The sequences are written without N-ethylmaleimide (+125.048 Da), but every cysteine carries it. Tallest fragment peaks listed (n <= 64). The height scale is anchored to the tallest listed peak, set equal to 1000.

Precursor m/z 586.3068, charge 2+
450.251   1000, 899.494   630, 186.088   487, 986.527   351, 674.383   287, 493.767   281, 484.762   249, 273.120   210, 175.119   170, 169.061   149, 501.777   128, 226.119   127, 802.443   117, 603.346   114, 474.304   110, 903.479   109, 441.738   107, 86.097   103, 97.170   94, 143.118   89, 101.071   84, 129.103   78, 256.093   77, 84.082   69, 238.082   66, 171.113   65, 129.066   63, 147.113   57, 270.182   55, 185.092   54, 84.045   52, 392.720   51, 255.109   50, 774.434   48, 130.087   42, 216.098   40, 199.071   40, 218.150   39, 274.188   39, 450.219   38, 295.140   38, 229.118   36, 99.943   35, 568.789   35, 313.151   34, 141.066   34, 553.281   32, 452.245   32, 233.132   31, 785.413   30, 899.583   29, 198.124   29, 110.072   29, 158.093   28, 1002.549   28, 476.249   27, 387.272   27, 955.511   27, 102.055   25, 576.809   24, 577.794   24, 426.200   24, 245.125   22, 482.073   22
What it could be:
* GQSPQAESLVR (confidence 99%)
PTMs: none
Elemental formula: C48H82N16O18
Theoretical neutral mass: 1170.5993 Da
Mass error: -0.2 ppm
Explained intensity: 78%
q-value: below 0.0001
Species: Drosophila melanogaster
Measured neutral mass: 1170.599 Da
Labelled peaks: 450.251 y8(2+) | 899.494 y8 | 186.088 b2 | 986.527 y9 | 674.383 y6 | 493.767 y9(2+) | 484.762 y9-18(2+) | 273.120 b3 | 175.119 y1 | 169.061 b2-17 | 226.119 int(PQ) | 802.443 y7 | 603.346 y5 | 474.304 y4 | 441.738 y8-17(2+) | 86.097 immonium L/I | 101.071 immonium Q | 256.093 b3-17 | 185.092 int(SP) | 84.045 immonium E-18 | 392.720 y7-18(2+) | 255.109 b3-18 | 216.098 int(QS) | 274.188 y2 | 295.140 int(QSP-18) | 313.151 int(QSP) | 785.413 y7-17 | 198.124 int(PQ-28) | 158.093 a2 | 387.272 y3 | 102.055 immonium E | 577.794 prec-17(2+) | 426.200 int(PQAE) | 245.125 a3
Probably co-isolated: GLVEADKEIAK [z=2] - 147.113 y1 | 171.113 b2 | 218.150 y2 | 270.182 b3 | 774.434 y7 | 903.479 y8 | 955.511 b9 | 1002.549 y9

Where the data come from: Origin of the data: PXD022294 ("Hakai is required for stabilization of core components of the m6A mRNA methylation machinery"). Species of origin: Drosophila melanogaster. Sample details: strain: S2R+; material: cells; genotype: control knockdown (lacZ dsRNA). Protease: trypsin. Run on Q Exactive Plus, fragmented with HCD.